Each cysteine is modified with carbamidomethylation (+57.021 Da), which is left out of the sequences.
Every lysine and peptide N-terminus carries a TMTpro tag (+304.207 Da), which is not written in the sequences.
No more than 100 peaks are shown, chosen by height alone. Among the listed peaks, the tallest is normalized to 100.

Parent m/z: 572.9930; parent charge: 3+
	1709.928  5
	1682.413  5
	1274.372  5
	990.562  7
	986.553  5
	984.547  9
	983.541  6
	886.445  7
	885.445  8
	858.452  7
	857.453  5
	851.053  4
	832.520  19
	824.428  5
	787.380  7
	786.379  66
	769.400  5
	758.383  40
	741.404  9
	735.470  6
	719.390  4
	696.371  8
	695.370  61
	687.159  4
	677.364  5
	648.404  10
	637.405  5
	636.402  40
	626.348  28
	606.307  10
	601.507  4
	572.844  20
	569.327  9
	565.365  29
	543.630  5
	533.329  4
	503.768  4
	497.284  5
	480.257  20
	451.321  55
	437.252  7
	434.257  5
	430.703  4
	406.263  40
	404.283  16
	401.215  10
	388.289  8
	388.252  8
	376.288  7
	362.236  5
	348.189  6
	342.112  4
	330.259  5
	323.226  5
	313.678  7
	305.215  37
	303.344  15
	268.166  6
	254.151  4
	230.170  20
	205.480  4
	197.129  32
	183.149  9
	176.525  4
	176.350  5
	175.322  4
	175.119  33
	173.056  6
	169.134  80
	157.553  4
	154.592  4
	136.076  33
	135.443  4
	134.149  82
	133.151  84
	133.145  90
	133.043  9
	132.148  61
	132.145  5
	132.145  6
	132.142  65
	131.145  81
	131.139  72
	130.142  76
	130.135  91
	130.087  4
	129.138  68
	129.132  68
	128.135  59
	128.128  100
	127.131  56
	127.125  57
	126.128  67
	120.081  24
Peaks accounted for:
- 451.321: y1 +K
- 565.365: y2 +N
- 636.402: y3 +A
- 735.470: y4 +V
- 832.520: y5 +P
- 406.263: b1 +T
- 569.327: b2 +Y
- 626.348: b3 +G
- 786.379: b4 +C
- 885.445: b5 +V
- 758.383: a4
- 857.453: a5
- 268.166: internal PVA
- 133.043: imm C(cam)
- 136.076: imm Y
- 305.215: cleaved tag
- 126.128: tag reporter
- 127.125: tag reporter
- 127.131: tag reporter
- 128.128: tag reporter
- 128.135: tag reporter
- 129.132: tag reporter
- 129.138: tag reporter
- 130.135: tag reporter
- 130.142: tag reporter
- 131.139: tag reporter
- 131.145: tag reporter
- 132.142: tag reporter
- 132.145: tag reporter
- 132.145: tag reporter
- 132.148: tag reporter
- 133.145: tag reporter
- 133.151: tag reporter
- 134.149: tag reporter
- 637.405: y3 isotope
- 787.380: b4 isotope
- 886.445: b5 isotope
Candidate: TYGCVPVANK
Certainty: 0.99
Close rivals: none
Share of listed intensity explained: 74%
Bond coverage: 9 of 9
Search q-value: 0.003
Protein: Sperm-associated antigen 7 (Spag7, A6HG90)
Residues: 188-197
Protein's organism: Rattus norvegicus
Measured neutral mass: 1715.957 Da
Order taken from the database: none

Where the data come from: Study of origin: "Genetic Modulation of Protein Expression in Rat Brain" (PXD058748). Derived from Rattus norvegicus. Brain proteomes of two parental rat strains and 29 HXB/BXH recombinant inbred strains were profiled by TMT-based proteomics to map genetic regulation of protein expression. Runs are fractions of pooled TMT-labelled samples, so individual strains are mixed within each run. The sample: material: whole brain. Protease used: trypsin. Instrument and fragmentation method: Orbitrap Fusion, HCD.